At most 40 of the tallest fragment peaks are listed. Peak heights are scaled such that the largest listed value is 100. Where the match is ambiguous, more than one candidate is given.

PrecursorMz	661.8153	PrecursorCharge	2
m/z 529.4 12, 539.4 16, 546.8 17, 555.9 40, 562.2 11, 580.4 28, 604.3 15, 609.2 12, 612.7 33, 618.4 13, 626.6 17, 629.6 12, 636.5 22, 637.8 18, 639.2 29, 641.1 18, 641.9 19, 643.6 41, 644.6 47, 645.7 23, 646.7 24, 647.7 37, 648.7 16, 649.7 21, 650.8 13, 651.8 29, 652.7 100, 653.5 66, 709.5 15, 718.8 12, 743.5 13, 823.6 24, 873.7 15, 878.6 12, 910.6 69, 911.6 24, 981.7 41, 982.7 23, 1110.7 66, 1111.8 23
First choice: VLEASNEFEER [near certain, 99%]
Chemical formula: C56H87N15O22
Calculated monoisotopic mass: 1321.6150 Da
Precursor error: +0.8 ppm
Explained intensity: 46%
Protein's organism: Selaginella moellendorffii
Precursor neutral mass: 1321.616 Da
Residues the ladder does not order: F8-R11
Identified fragments: 555.9 = y9++, 580.4 = y4, 612.7 = y10++, 652.7 = p-H2O++, 709.5 = y5, 743.5 = b7, 823.6 = y6, 910.6 = y7, 911.6 = y7 isotope, 981.7 = y8, 982.7 = y8 isotope, 1110.7 = y9, 1111.8 = y9 isotope

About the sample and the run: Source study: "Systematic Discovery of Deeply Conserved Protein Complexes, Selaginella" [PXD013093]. Material from Selaginella moellendorffii was analysed. Protein digestion was performed with trypsin. The data come from Orbitrap Fusion Lumos. The fragment scans are low resolution (about ±0.5 m/z).